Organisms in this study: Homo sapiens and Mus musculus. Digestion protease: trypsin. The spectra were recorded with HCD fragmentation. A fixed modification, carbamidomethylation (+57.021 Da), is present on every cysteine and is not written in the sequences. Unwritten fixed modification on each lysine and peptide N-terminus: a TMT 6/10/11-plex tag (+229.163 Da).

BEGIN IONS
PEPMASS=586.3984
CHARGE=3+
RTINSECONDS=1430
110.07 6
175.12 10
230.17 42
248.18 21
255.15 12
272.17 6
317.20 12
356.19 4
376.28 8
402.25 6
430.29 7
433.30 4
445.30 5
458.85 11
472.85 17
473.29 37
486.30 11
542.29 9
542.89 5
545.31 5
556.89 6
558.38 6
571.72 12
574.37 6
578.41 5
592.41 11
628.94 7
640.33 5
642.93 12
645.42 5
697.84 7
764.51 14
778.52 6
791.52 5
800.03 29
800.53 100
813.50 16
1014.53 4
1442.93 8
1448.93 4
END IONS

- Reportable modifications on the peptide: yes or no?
  Negative.

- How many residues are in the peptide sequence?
  The peptide has 8 residues.

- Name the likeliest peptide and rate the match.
  KKPAATPK
Assignment confidence: 0.99

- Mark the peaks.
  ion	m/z
tag ion	230.17
y1	376.28
b2(2+)	472.85
b4(2+)	556.89
y3	574.37
b5(2+)	592.41
b6(2+)	642.93
y4	645.42
y6	813.50

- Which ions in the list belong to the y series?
  y1, y3, y4 and y6.